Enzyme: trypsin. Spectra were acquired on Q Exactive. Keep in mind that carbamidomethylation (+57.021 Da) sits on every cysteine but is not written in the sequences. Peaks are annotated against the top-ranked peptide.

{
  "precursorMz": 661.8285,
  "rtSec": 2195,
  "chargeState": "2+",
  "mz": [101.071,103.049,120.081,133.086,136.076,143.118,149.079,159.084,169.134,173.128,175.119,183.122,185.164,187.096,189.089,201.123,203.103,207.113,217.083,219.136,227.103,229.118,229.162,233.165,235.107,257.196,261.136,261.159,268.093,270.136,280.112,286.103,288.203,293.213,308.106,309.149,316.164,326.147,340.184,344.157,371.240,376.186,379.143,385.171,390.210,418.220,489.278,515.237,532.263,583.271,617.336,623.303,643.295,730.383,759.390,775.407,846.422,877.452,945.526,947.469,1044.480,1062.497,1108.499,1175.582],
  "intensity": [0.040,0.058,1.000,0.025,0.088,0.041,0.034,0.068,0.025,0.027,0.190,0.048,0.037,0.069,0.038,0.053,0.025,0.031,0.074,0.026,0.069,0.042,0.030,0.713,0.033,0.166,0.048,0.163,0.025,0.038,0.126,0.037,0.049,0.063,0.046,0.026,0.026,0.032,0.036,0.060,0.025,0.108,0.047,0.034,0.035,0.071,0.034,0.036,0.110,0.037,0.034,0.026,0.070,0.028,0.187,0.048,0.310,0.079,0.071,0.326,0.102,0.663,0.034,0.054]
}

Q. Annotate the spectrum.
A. [(101.07, "imm. Q"), (120.08, "imm. F"), (175.12, "y1+"), (189.09, "TS internal"), (201.12, "LD-CO internal"), (217.08, "DT internal"), (229.12, "LD internal"), (233.17, "a2+"), (261.16, "b2+"), (376.19, "b3+"), (418.22, "y3+"), (515.24, "y4-NH3+"), (532.26, "y4+"), (643.30, "y5-NH3+"), (759.39, "y6+"), (846.42, "y7+"), (947.47, "y8+"), (1044.48, "y9-H2O+"), (1062.50, "y9+"), (1175.58, "y10+")]

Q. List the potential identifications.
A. FLDTSVQNGWR
ID confidence: 99%

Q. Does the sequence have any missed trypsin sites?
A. Missed sites: 0.

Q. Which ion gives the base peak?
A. m/z 120.081: imm. F, the immonium ion of phenylalanine.

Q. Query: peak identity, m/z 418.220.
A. m/z: 418.220 | Ion: y3+ | Description: the last 3 residues (GWR), charge 1+

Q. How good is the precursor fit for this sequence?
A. The m/z calculates to 661.8280, so the error is +0.7 ppm.